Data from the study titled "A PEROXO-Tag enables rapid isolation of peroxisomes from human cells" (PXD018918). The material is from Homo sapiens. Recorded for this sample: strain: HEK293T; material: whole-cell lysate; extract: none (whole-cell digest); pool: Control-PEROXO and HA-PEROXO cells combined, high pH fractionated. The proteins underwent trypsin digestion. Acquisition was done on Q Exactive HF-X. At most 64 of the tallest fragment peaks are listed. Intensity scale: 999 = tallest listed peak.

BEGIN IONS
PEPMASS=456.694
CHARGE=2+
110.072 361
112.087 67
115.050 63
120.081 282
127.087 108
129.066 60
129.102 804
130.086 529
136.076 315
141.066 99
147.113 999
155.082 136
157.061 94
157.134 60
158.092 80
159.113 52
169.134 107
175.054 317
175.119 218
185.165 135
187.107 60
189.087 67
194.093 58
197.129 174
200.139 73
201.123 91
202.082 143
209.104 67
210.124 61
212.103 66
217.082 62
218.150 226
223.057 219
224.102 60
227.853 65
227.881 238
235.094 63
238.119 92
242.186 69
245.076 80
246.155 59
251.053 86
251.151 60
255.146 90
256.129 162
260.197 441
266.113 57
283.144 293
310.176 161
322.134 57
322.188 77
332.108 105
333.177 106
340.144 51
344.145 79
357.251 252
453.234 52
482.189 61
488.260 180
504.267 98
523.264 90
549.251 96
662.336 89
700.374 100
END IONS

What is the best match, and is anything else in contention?
TC[+45.9877]LSEDAK, confident, 98%

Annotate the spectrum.
147.113: y_1, 129.102: y_1-H2O, 130.086: y_1-NH3, 218.150: y_2, 223.057: a_2, 333.177: y_3, 332.108: internal SED, 549.251: y_5, 201.123: y_2-NH3, 662.336: y_6, 251.053: b_2, 200.139: y_2-H2O

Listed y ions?
y1, y2, y3, y5 and y6.

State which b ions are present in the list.
b2.

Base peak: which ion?
The ion observed at m/z 147.113 is y_1. It represents the last residue (K), charge 1+.

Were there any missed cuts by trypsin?
It has none.